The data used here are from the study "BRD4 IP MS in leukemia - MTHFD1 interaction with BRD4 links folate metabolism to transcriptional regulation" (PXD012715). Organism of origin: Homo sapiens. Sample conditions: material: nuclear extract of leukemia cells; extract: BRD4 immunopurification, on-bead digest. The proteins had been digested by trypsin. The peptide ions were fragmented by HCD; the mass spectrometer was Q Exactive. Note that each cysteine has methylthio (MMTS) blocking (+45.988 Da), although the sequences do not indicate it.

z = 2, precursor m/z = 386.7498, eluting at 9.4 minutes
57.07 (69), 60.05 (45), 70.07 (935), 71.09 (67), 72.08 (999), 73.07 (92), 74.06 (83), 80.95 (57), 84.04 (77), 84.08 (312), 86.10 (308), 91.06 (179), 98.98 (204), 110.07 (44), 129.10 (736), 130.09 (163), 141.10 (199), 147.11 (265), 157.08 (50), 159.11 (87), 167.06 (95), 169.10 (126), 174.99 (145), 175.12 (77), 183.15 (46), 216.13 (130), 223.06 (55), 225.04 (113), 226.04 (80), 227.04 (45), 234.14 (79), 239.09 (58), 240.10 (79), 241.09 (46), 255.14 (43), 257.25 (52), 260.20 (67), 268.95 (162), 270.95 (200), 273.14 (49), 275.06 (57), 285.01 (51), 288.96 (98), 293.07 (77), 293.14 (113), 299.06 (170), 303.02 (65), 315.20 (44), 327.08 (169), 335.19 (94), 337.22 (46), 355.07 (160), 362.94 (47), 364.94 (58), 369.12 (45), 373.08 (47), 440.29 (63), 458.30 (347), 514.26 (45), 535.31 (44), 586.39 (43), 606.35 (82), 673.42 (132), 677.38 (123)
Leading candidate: VSKPTLK 98%
Modifications: none | Chemical formula: C35H65N9O10 | Monoisotopic mass: 771.4854 Da | Mass error: -0.5 ppm | Share of listed intensity explained: 55% | Backbone bonds with an ion: 5 of 6 | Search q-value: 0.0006 | Residues the ladder does not order: P4-T5
Peak assignments: y1 (147.11); y2 (260.20); y4 (458.30); y5 (586.39); y6 (673.42); y6²⁺ (337.22); b3 (315.20); y1-H2O (129.10); y1-NH3 (130.09); y4-H2O (440.29); b2-H2O (169.10); a2 (159.11); internal SK (216.13); imm(S) (60.05); imm(P) (70.07); imm(V) (72.08); imm(T) (74.06); imm(K-NH3) (84.08); imm(L/I) (86.10)